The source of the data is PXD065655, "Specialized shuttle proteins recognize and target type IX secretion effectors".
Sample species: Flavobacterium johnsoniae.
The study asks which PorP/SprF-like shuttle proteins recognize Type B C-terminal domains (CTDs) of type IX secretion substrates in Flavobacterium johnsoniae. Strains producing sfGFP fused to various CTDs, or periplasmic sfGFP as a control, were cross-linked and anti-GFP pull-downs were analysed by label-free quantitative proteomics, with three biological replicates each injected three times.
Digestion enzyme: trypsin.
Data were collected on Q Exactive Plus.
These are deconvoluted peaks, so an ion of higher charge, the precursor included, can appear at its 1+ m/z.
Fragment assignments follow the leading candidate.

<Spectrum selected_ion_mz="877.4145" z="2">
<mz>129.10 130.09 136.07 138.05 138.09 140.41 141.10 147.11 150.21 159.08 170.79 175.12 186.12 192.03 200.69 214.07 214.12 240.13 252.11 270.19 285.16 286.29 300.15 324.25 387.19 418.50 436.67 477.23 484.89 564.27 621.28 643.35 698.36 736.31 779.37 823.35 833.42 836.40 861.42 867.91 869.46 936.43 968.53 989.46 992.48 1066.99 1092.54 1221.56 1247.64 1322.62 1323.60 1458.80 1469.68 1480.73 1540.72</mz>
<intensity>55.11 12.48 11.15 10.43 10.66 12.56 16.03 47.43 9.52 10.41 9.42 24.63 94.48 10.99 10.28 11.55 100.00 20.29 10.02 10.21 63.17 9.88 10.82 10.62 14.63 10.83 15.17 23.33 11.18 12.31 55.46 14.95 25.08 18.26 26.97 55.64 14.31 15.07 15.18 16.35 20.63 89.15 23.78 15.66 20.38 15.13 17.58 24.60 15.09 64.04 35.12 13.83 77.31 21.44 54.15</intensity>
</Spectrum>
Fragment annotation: [(147.11, "y1"), (477.23, "y4"), (564.27, "y5"), (621.28, "y6"), (736.31, "y7"), (823.35, "y8"), (936.43, "y9"), (1221.56, "y11"), (1322.62, "y12"), (1469.68, "y13"), (1540.72, "y14"), (214.12, "b2"), (285.16, "b3"), (129.10, "y1-H2O"), (130.09, "y1-NH3"), (186.12, "a2")]
Peptide call: NVAFTD(+57.02)ILSDGSSENK
Confidence in the match: moderate, 75%
Next best: none of these [very low, 25%]
Observed mass: 1752.814 Da